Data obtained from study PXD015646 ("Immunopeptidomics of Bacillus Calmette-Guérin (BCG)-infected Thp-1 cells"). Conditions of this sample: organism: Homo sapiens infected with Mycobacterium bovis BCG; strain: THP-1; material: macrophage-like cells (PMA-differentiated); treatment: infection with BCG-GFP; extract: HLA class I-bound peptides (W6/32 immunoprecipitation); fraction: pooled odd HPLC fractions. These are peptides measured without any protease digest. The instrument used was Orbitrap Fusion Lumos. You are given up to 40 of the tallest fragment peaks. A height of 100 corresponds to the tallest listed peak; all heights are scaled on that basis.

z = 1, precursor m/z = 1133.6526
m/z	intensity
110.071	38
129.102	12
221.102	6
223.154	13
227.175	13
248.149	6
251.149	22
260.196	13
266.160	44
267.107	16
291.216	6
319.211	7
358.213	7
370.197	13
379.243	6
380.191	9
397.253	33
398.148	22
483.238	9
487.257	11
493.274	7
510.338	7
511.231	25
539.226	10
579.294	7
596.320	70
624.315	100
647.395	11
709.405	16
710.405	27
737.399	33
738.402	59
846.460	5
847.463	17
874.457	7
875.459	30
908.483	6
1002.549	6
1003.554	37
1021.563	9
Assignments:
110.071 → imm. H
227.175 → b2
260.196 → y2
358.213 → b3
379.243 → y3-H2O
380.191 → int(EHI)
397.253 → y3
398.148 → int(MEH)
487.257 → b4
510.338 → y4
511.231 → int(LMEH)
596.320 → a5
624.315 → b5
647.395 → y5
709.405 → a6
737.399 → b6
846.460 → a7
874.457 → b7
1002.549 → b8
Peptide: ILMEHIHKL (very high, 99%)
Mods: none | Molecular formula: C52H88N14O12S | Monoisotopic mass: 1132.6427 Da | Precursor error: +2.3 ppm | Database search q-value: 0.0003 | Precursor neutral mass: 1132.645 Da | Residues whose order the peaks leave open: none